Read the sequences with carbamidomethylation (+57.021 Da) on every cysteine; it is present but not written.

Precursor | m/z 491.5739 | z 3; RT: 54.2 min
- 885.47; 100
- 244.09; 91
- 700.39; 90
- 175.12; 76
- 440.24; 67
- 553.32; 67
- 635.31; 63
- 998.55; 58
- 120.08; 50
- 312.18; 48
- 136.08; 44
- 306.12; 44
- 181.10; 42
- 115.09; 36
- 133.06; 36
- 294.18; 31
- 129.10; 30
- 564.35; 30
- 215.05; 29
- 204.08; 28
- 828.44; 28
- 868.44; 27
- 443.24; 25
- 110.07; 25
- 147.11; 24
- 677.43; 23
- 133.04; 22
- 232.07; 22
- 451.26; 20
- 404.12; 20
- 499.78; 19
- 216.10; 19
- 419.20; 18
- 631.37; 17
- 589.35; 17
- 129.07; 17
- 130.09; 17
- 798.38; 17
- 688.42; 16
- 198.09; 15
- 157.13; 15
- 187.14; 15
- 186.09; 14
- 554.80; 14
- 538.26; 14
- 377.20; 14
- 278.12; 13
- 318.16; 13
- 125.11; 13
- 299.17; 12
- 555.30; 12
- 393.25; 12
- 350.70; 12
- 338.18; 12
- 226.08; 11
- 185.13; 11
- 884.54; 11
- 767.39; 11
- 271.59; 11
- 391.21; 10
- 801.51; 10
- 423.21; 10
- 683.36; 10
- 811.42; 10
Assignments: 110.07 imm. H, 120.08 imm. F, 133.04 imm. C(cam), 175.12 y1, 186.09 int. GQ, 204.08 a2, 216.10 int. N(deam)Q-CO, 232.07 b2, 244.09 int. N(deam)Q, 299.17 int. QLG, 312.18 y2, 350.70 y5²⁺, 404.12 int. CN(deam)Q, 423.21 y3-NH3, 440.24 y3, 443.24 y7²⁺, 499.78 y8²⁺, 553.32 y4, 555.30 y9-NH3²⁺, 683.36 y5-NH3, 700.39 y5, 811.42 y6-NH3, 828.44 y6, 868.44 y7-NH3, 885.47 y7, 998.55 y8
Proposed sequence: ACN(deam)QLGQFLQHR
P(correct): 0.65
Alternative assignments: ACNQ(deam)LGQFLQHR, probability 0.30
The site of the modification is ambiguous.
Precursor neutral mass: 1471.700 Da

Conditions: Sampled organism(s): Homo sapiens. Recorded for this sample: clinical group: histologically normal; time: adult; material: frontal cortex; extract: basic reversed-phase peptide fractionation; method: basic reversed-phase fractionation, LTQ Orbitrap Elite; fraction: 13. Protein cleavage by trypsin. The method of fragmentation was HCD.